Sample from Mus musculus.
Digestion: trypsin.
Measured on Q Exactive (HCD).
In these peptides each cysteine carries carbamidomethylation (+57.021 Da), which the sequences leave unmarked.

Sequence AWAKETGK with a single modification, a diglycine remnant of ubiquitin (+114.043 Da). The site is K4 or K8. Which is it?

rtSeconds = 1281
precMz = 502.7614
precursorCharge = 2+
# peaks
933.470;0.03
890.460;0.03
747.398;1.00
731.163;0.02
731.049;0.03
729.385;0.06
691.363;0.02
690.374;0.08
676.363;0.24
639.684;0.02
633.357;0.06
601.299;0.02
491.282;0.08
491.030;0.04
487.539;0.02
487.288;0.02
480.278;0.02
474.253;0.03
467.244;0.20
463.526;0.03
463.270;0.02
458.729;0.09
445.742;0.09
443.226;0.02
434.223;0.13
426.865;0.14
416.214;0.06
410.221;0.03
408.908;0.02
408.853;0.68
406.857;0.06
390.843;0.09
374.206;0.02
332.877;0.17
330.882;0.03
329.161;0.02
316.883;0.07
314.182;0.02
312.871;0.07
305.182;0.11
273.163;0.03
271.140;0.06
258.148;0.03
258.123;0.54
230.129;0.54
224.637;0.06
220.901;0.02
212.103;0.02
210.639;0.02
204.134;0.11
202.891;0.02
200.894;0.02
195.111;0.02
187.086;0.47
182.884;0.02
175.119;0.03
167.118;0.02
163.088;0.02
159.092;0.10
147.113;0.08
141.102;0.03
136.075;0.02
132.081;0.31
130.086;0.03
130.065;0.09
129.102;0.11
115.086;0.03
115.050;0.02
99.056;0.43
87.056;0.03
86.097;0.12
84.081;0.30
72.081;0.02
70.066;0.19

Assigned site K4: AWAK[+114.0429]ETGK. The signal assigned to y2 at 204.134, y3 at 305.182 and y4 at 434.223 is compatible with K4 and not with K8.

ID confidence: very strong
Labelled peaks:
84.081 → imm. K-NH3
129.102 → y1-H2O
130.086 → y1-NH3
147.113 → y1
159.092 → imm. W
204.134 → y2
230.129 → a2
258.123 → b2
305.182 → y3
314.182 → int. AK[+114.0429]
329.161 → b3
374.206 → y6++
416.214 → y4-H2O
434.223 → y4
443.226 → int. AK[+114.0429]E
458.729 → y7-NH3++
467.244 → y7++
676.363 → y5
729.385 → y6-H2O
747.398 → y6
933.470 → y7